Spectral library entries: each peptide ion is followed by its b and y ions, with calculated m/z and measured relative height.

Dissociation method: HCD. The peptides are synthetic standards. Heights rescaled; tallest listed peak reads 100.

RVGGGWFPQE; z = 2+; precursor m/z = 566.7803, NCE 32
148.060(5%) (y(1))
256.177(1%) (b(2))
276.119(6%) (y(2))
307.164(1%) (b(6) 2+)
313.198(1%) (b(3))
370.220(1%) (b(4))
373.172(53%) (y(3))
380.698(1%) (b(7) 2+)
427.241(2%) (b(5))
429.224(1%) (b(8) 2+)
493.254(1%) (b(9) 2+)
520.240(3%) (y(4))
613.320(22%) (b(6))
760.389(100%) (b(7))
857.442(1%) (b(8))
985.500(5%) (b(9))

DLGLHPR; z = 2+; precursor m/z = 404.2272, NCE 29
175.119(8%) (y(1))
229.118(16%) (b(2))
261.661(4%) (y(4) 2+)
272.172(38%) (y(2))
286.140(20%) (b(3))
290.172(26%) (y(5) 2+)
346.714(15%) (y(6) 2+)
399.224(1%) (b(4))
409.231(34%) (y(3))
522.315(10%) (y(4))
536.283(3%) (b(5))
579.336(100%) (y(5))
692.420(1%) (y(6))

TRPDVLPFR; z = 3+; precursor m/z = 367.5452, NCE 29
175.119(25%) (y(1))
210.124(9%) (y(3) 2+)
235.622(1%) (b(4) 2+)
258.156(4%) (b(2))
285.156(1%) (b(5) 2+)
322.187(9%) (y(2))
419.240(85%) (y(3))
470.236(100%) (b(4))
500.290(1%) (y(8) 2+)
532.324(4%) (y(4))
569.304(56%) (b(5))
682.388(2%) (b(6))

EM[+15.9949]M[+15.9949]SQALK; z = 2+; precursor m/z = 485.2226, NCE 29
147.113(100%) (y(1))
260.197(20%) (y(2))
277.085(13%) (b(2))
331.234(20%) (y(3))
546.325(70%) (y(5))
693.360(72%) (y(6))

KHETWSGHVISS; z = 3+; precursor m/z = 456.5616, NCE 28
106.050(51%) (y(1))
193.082(43%) (y(2))
266.161(4%) (b(2))
341.669(10%) (b(5) 2+)
482.225(74%) (b(8) 2+)
496.251(3%) (b(4))
531.759(100%) (b(9) 2+)
542.293(3%) (y(5))
588.301(47%) (b(10) 2+)
599.315(3%) (y(6))
631.817(30%) (b(11) 2+)
686.347(7%) (y(7))
963.443(6%) (b(8))

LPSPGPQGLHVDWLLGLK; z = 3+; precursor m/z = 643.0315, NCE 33
147.113(23%) (y(1))
211.144(22%) (b(2))
260.197(12%) (y(2))
298.176(17%) (b(3))
317.218(21%) (y(3))
430.302(14%) (y(4))
540.814(7%) (y(9) 2+)
543.386(6%) (y(5))
625.866(2%) (y(11) 2+)
692.854(3%) (b(13) 2+)
729.466(13%) (y(6))
738.422(32%) (y(13) 2+)
766.933(42%) (y(14) 2+)
815.459(100%) (y(15) 2+)
844.493(19%) (y(7))
847.467(6%) (b(9))
858.975(26%) (y(16) 2+)
907.502(5%) (y(17) 2+)
943.561(16%) (y(8))
1080.620(14%) (y(9))
1250.726(5%) (y(11))

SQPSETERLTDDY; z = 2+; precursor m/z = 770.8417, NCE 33
182.081(9%) (y(1))
216.098(38%) (b(2))
297.108(7%) (y(2))
313.151(1%) (b(3))
412.135(1%) (y(3))
513.183(1%) (y(4))
626.267(1%) (y(5))
630.273(1%) (b(6))
663.296(25%) (y(11) 2+)
782.368(9%) (y(6))
911.411(7%) (y(7))
915.417(3%) (b(8))
1012.458(23%) (y(8))
1028.501(1%) (b(9))
1129.548(1%) (b(10))
1141.501(18%) (y(9))
1228.533(40%) (y(10))
1244.575(1%) (b(11))
1325.586(100%) (y(11))
1359.602(1%) (b(12))

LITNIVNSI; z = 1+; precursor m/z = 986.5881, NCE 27
219.134(2%) (y(2))
227.175(16%) (b(2))
328.223(8%) (b(3))
333.177(6%) (y(3))
432.245(8%) (y(4))
442.266(93%) (b(4))
545.329(5%) (y(5))
555.350(100%) (b(5))
654.419(40%) (b(6))
659.372(4%) (y(6))
760.420(6%) (y(7))
768.461(11%) (b(7))
855.493(18%) (b(8))

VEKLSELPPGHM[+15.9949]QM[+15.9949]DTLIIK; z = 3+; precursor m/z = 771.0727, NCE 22
147.113(7%) (y(1))
229.118(7%) (b(2))
260.197(7%) (y(2))
357.213(9%) (b(3))
470.297(17%) (b(4))
557.329(4%) (b(5))
594.325(3%) (b(11) 2+)
686.372(8%) (b(6))
708.355(4%) (y(12) 2+)
756.881(100%) (y(13) 2+)
799.456(29%) (b(7))
813.423(17%) (y(14) 2+)
877.944(6%) (y(15) 2+)
921.460(45%) (y(16) 2+)
969.969(9%) (b(17) 2+)
978.002(34%) (y(17) 2+)
1026.511(8%) (b(18) 2+)
1042.050(11%) (y(18) 2+)